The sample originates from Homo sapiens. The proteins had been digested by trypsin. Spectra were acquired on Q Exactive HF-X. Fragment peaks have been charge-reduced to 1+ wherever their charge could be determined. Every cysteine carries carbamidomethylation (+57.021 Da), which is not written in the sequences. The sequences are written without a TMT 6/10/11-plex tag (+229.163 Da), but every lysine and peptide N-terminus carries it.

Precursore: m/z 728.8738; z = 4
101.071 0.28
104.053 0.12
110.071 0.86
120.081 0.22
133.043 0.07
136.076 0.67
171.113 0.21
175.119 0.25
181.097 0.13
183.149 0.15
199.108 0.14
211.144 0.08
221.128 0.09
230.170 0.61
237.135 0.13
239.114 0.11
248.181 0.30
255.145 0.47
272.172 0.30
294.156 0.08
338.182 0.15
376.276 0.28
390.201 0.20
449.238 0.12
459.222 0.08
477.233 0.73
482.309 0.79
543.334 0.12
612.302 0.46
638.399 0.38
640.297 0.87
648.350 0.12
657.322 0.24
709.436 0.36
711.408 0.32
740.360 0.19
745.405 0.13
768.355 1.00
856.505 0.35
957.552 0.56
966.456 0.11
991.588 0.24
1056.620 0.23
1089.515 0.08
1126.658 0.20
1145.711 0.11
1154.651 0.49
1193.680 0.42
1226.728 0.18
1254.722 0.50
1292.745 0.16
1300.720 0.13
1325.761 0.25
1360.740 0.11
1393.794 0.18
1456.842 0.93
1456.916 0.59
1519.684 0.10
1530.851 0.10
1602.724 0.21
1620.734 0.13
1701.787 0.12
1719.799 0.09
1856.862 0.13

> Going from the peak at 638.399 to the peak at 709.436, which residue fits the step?
The residue matching the gap of 71.037 is alanine (A), residue mass 71.037.

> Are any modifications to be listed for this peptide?
The answer is no.

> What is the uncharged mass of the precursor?
Subtract 1.00728 from the m/z and multiply the result by 4: 2911.466 Da.

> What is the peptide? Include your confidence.
CSYQPTMEGVHTVHVTFAGVPIPR
Match probability: 99%

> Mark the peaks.
768.36 (b4) | 640.30 (b3) | 110.07 (Imm-H) | 482.31 (y4) | 477.23 (b2) | 136.08 (Imm-Y) | 230.17 (intact tag) | 957.55 (y9) | 255.15 (y2-NH3) | 612.30 (a3) | 1193.68 (y11) | 638.40 (y6) | 709.44 (y7) | 856.51 (y8) | 272.17 (y2) | 101.07 (Imm-Q) | 175.12 (y1) | 1056.62 (y10) | 120.08 (Imm-F) | 171.11 (internal PT-CO) | 1602.72 (b12-H2O) | 390.20 (b1) | 740.36 (a4) | 1393.79 (y13) | 1292.75 (y12) | 338.18 (internal VHT) | 183.15 (internal PI-CO) | 199.11 (internal PT) | 181.10 (internal PT-H2O) | 1620.73 (b12) | 237.14 (internal VH) | 1856.86 (b14) | 1701.79 (b13-H2O) | 449.24 (a2) | 104.05 (Imm-M) | 239.11 (internal HT) | 966.46 (b6) | 1530.85 (y14) | 1519.68 (b11) | 1719.80 (b13) | 459.22 (b2-H2O) | 211.14 (internal PI) | 294.16 (internal GVH) | 133.04 (Imm-C(cam))

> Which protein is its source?
Filamin-A (FLNA, P21333), residues 444 to 467.

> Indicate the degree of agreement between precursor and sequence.
From the calculated m/z, 728.8742, an error of -0.5 ppm follows.

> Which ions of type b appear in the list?
b1, b2, b3, b4, b6, b11, b12, b13 and b14.